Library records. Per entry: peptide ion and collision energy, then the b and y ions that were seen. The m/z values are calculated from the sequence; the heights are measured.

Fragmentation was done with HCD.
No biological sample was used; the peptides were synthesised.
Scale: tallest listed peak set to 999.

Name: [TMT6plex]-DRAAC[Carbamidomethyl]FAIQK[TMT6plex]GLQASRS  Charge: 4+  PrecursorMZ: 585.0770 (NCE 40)
106.050 118 y1
251.153 294 b2++
262.151 118 y2
286.671 59 b3++
322.190 176 b4++
345.197 470 b1
349.183 118 y3
402.205 294 b5++
420.220 176 y4
475.739 411 b6++
511.258 999 b7++
538.325 411 y8++
540.641 235 b10+++
548.279 235 y5
559.648 588 b11+++
567.800 470 b8++
572.335 118 b3
597.343 411 b12+++
602.354 470 y9++
631.829 294 b9++
640.029 353 b13+++
643.372 59 b4
658.896 411 y10++
661.363 235 y6
663.708 118 b14+++
665.037 176 y16+++
692.719 176 b15+++
694.415 353 y11++
718.384 646 y7
767.949 235 y12++
1021.509 176 b7

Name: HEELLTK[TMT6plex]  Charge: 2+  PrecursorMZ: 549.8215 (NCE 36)
267.109 999 b2
376.276 639 y1
396.151 380 b3
477.323 889 y2
509.235 320 b4
590.407 779 y3
622.320 130 b5
703.492 529 y4
723.367 50 b6
832.534 999 y5
961.577 629 y6

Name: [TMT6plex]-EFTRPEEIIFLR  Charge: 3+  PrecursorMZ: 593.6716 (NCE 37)
175.119 999 y1
288.203 62 y2
331.223 62 y5++
359.213 250 b1
382.219 375 b4++
435.271 156 y3
495.266 156 b6++
506.281 250 b2
508.792 62 y8++
548.355 250 y4
559.788 437 b7++
586.843 31 y9++
607.329 187 b3
616.330 500 b8++
637.367 31 y10++
661.440 281 y5
672.872 593 b9++
710.901 156 y11++
746.406 749 b10++
790.482 250 y6
802.948 125 b11++
919.525 94 y7
1016.578 437 y8

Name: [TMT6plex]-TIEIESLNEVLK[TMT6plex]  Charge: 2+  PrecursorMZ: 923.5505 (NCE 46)
331.218 729 b1
376.276 400 y1
444.302 350 b2
489.360 240 y2
573.345 999 b3
588.428 100 y3
686.429 250 b4
717.471 40 y4
815.471 330 b5
831.514 40 y5
902.503 190 b6
944.598 10 y6
1015.587 30 b7
1031.630 10 y7
1129.630 70 b8
1258.673 30 b9